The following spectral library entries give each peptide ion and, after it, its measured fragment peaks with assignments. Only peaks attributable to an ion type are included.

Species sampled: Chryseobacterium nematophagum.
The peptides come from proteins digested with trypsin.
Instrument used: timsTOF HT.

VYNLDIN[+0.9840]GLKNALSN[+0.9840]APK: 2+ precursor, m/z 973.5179
377.183 2% "b(3)"
517.264 1% "y(5)"
605.293 6% "b(5)"
630.344 1% "y(6)"
701.351 1% "b(6)-NH3"
718.375 2% "b(6)"
833.410 1% "b(7)"
1113.627 3% "y(11)"
1228.652 4% "y(12)"
1341.733 1% "y(13)"
1456.755 2% "y(14)"
1683.889 4% "y(16)"
1846.968 2% "y(17)"
1946.028 100% "p"
Chance of being right: 98%